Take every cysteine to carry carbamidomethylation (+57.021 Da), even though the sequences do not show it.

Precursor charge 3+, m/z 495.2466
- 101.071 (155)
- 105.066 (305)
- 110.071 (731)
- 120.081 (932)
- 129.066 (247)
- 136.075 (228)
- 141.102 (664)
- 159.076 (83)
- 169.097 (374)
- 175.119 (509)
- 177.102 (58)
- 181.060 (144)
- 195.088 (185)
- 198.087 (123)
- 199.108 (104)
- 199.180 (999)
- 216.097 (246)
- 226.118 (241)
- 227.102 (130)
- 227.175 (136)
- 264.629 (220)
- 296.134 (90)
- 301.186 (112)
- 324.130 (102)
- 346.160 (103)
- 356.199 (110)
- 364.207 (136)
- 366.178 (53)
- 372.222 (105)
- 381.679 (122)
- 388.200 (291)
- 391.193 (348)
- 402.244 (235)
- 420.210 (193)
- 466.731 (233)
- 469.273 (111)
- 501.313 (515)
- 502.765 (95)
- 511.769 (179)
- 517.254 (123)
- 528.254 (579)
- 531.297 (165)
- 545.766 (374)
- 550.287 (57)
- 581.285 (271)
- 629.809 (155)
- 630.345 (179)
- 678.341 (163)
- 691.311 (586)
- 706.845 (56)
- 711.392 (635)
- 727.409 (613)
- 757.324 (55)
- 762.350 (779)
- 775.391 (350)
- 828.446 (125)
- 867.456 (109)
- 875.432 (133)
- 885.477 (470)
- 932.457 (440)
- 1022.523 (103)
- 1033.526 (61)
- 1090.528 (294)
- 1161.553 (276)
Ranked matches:
#1 AGFGEHGTPEVNIR (very high, 99%)
Calculated monoisotopic mass: 1482.7215 Da
Precursor error: -2.4 ppm
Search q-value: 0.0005
Neutral mass: 1482.718 Da
Fragment assignments: immonium F (120.081) | immonium H (110.071) | y6 (727.409) | y4 (501.313) | y1 (175.119) | y8 (885.477) | b2 (129.066) | y3 (402.244) | y9(2+) (511.769) | y12(2+) (678.341) | a2 (101.071) | y6(2+) (364.207) | y7 (828.446) | y8-H2O (867.456) | y9 (1022.523) | internal GEH (324.130) | y9-H2O(2+) (502.765) | internal HGT (296.134) | y13(2+) (706.845) | b8 (757.324)
Further peaks fit a co-eluting peptide: LIPAGTGLAYHSER, charge 3, m/z 495.60; its peaks: b2 (227.175) | y3 (391.193) | y4 (528.254) | y5 (691.311) | y6 (762.350) | y7 (875.432) | y8 (932.457) | y10 (1090.528)

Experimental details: The digesting enzyme was trypsin. The instrument used was Q Exactive.